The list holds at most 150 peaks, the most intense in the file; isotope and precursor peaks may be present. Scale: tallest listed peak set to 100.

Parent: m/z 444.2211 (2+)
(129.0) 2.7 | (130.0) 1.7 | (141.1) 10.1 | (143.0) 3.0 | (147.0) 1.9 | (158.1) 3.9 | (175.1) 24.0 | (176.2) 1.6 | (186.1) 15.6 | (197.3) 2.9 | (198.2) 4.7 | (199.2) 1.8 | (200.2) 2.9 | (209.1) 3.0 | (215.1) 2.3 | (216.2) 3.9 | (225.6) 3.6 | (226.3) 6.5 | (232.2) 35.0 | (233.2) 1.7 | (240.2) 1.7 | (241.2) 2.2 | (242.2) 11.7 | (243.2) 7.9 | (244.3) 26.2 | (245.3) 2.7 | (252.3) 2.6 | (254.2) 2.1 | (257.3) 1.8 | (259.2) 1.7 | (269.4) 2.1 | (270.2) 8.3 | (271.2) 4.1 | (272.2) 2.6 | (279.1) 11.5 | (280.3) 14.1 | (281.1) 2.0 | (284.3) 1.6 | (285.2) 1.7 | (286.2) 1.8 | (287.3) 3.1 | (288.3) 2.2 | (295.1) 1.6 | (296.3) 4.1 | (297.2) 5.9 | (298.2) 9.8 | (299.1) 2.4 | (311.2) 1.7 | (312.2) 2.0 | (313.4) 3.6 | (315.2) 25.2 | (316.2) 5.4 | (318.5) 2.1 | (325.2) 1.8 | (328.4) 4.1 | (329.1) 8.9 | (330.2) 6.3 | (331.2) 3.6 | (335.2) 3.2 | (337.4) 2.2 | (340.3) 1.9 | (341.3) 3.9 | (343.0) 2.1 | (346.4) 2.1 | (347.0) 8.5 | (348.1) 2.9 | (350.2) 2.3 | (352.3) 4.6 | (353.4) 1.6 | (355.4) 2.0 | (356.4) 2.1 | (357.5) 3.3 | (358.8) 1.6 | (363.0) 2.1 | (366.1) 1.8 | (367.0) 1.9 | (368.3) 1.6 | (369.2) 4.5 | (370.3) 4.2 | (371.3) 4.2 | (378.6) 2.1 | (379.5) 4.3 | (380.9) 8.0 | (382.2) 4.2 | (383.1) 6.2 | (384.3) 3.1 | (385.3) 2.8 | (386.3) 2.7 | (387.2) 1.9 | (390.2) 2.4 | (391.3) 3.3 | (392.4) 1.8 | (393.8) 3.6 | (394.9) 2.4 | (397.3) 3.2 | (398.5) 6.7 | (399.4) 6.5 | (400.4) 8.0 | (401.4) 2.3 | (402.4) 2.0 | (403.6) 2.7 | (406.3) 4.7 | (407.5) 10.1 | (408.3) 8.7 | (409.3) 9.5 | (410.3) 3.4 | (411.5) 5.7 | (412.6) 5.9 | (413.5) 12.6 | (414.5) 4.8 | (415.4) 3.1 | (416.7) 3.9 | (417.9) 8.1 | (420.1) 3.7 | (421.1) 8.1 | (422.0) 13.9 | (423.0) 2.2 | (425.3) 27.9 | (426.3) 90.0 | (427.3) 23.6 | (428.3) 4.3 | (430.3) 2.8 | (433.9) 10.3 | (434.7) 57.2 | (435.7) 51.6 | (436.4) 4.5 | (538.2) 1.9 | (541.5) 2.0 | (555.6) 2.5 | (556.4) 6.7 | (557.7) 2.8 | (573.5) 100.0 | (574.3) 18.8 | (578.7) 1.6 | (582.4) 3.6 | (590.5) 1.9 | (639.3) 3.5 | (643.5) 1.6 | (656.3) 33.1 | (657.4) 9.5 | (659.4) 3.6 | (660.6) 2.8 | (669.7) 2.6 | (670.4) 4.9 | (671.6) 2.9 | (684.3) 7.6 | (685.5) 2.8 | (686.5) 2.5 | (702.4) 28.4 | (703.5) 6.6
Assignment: (cam)-KEPEDGR, probability 80%; or K(cam)EPEDGR, probability 10%
The fragments leave the site open.
Taxon: Mus musculus
Neutral mass: 886.428 Da
Peaks accounted for, taking the likeliest candidate: 175.1 y(1) | 232.2 y(2) | 347.0 y(3) | 573.5 y(5) | 702.4 y(6) | 186.1 b(1) | 315.2 b(2) | 656.3 b(5) | 297.2 b(2)-18 | 298.2 b(2)-17 | 574.3 y(5) isotope | 657.4 b(5) isotope | 703.5 y(6) isotope

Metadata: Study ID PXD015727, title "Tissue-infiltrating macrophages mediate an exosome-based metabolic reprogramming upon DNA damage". The biological source of the sample is Mus musculus. Sample details: run type: fraction series; material: bone marrow-derived macrophage conditioned medium; medium: serum-free medium; time: 24 hours culture; extract: SDS-PAGE gel slices, in-gel trypsin digest. The sample was digested using trypsin. Instrument | LTQ Orbitrap. Fragment m/z values are accurate only to about 0.5.